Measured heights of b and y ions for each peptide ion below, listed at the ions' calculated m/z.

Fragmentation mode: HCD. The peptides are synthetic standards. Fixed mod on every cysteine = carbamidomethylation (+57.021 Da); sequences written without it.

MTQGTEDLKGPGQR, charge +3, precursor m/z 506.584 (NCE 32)
175.119 9 y1
229.130 3 y4^2
233.095 19 b2
257.640 3 y5^2
303.178 1 y2
321.688 11 y6^2
360.199 3 y3
361.154 1 b3
378.230 24 y7^2
435.743 10 y8^2
457.252 22 y4
500.265 10 y9^2
514.273 100 y5
550.788 10 y10^2
579.299 75 y11^2
642.368 27 y6
643.328 25 y12^2
693.852 45 y13^2
755.452 14 y7
763.293 1 b7
870.479 9 y8
999.522 5 y9
1100.569 3 y10
1157.591 10 y11

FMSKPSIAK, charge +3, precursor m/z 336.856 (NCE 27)
147.113 23 y1
218.150 8 y2
258.163 5 y5^2
331.234 5 y3
365.727 19 y7^2
418.266 5 y4
431.247 25 y8^2
515.319 100 y5
643.414 11 y6
730.446 24 y7

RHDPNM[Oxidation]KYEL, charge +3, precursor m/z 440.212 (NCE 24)
132.102 40 y1
147.587 4 b2^2
205.101 54 b3^2
253.627 5 b4^2
261.145 3 y2
294.167 17 b2
310.649 29 b5^2
384.166 13 b6^2
409.194 100 b3
424.208 8 y3
448.214 9 b7^2
455.721 68 y7^2
529.745 21 b8^2
552.303 8 y4
594.267 73 b9^2
620.290 8 b5
699.338 14 y5
767.325 5 b6
813.381 7 y6
910.434 18 y7

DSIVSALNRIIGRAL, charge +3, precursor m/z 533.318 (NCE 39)
132.102 35 y1
203.066 15 b2
203.139 6 y2
316.150 9 b3
416.262 5 y4
513.333 8 y9^2
529.346 12 y5
548.851 19 y10^2
592.367 100 y11^2
641.901 81 y12^2
698.443 24 y13^2

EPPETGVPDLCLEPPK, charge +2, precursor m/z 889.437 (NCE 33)
147.113 14 y1
227.103 32 b2
244.166 20 y2
324.155 4 b3
341.218 100 y3
470.261 5 y4
710.336 12 b7
743.376 6 y6
824.916 11 y15^2
856.460 11 y7
1068.539 75 y9
1167.608 8 y10
1224.629 10 y11
1325.677 12 y12
1551.772 12 y14

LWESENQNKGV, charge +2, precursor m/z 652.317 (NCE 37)
118.086 13 y1
300.171 100 b2
303.203 63 y3
417.246 44 y4
659.347 41 y6
875.422 25 y8
1004.464 34 y9

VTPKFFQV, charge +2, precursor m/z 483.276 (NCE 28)
118.086 9 y1
201.123 54 b2
246.145 6 y2
360.708 5 b6^2
383.218 34 y6^2
393.213 3 y3
540.282 7 y4
668.377 10 y5
720.408 2 b6
765.429 100 y6
866.477 6 y7

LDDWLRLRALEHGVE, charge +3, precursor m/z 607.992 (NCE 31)
148.060 51 y1
229.118 5 b2
247.129 17 y2
304.150 4 y3
344.145 4 b3
441.209 5 y4
534.801 3 b8^2
691.383 73 b11^2
739.915 5 y12^2
754.373 5 y7
759.912 41 b12^2
788.423 100 b13^2
797.428 7 y13^2
837.957 16 b14^2
854.942 9 y14^2